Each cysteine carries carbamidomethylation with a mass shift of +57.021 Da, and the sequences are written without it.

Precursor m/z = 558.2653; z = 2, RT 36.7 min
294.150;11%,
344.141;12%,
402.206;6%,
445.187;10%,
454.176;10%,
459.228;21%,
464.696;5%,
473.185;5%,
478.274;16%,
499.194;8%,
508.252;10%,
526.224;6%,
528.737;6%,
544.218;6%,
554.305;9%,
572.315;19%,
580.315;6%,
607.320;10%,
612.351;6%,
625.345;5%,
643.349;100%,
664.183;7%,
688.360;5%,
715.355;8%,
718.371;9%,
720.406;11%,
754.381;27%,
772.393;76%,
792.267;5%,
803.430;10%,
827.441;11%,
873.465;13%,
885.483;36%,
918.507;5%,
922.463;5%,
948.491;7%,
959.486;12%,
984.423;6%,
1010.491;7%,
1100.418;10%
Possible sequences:
1) DDLEALGHVF (firm)
Modified residues: none
Molecular formula: C50H74N12O17
Precursor error: -12.0 ppm
Intensity explained: 57%
Bonds covered: 6 of 9
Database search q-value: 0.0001
Species: Periconia digitata
Observed mass: 1114.516 Da
Residues the ladder does not order: H8-F10
Peak identities: 402.21 y_3+; 459.23 y_4+; 572.32 y_5+; 643.35 y_6+; 772.39 y_7+; 885.48 y_8+; 344.14 b_3+; 473.19 b_4+; 544.22 b_5+; 754.38 y_7-H2O+; 445.19 a_4+

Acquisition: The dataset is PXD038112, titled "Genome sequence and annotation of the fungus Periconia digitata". The sample was taken from Periconia digitata. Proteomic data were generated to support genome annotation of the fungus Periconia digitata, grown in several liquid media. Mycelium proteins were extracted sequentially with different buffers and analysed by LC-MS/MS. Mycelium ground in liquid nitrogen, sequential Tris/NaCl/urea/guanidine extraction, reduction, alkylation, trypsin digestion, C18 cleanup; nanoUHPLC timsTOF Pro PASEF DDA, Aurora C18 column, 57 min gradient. The sample: strain: Y3 (CNCM I-4278); material: mycelium. Digestion of the proteins employed trypsin. Note that the instrument was timsTOF Pro.